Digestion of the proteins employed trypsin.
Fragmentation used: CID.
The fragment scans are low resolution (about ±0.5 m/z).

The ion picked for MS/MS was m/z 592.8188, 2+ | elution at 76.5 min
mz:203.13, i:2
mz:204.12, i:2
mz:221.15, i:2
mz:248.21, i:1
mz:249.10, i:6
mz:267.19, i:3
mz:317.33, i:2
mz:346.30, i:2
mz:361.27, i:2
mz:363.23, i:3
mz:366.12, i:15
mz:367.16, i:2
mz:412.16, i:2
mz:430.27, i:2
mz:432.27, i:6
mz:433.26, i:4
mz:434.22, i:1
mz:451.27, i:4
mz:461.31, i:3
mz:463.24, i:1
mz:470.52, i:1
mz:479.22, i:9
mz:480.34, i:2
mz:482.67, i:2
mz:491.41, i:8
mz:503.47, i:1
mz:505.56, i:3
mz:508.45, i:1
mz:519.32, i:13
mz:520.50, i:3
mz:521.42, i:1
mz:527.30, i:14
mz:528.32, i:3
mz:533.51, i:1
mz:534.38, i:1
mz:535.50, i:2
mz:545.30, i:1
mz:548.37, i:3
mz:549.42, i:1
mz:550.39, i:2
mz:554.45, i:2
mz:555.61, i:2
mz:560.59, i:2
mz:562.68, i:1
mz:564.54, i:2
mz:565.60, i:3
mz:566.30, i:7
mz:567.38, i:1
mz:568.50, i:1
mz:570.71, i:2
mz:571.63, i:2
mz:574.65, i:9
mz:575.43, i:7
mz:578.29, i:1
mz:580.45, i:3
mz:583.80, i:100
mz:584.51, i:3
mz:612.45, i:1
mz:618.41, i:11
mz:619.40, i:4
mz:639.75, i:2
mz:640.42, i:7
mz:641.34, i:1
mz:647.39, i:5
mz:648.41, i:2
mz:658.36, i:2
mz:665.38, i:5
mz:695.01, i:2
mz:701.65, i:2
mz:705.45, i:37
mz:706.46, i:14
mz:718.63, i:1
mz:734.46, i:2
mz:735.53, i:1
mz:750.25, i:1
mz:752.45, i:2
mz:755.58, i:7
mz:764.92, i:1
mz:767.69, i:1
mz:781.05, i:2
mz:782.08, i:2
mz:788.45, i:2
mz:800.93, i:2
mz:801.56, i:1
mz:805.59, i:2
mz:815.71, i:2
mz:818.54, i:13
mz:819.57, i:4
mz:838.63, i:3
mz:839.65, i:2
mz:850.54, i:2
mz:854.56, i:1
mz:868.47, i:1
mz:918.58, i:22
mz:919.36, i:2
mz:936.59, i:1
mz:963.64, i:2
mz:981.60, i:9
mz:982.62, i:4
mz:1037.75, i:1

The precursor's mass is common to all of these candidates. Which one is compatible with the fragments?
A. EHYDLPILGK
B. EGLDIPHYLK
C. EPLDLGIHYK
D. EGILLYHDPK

A, that is, EHYDLPILGK.

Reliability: secure
Marked peaks: 918.58 = y8+, 267.19 = b2+, 981.60 = b8+, 491.41 = b8++, 519.32 = y9-H2O++, 249.10 = b2-H2O+, 412.16 = b3-H2O+, 963.64 = b8-H2O+, 527.30 = y5+ or b4-H2O+, 583.80 = precursor-H2O++, 982.62 = b8+ isotope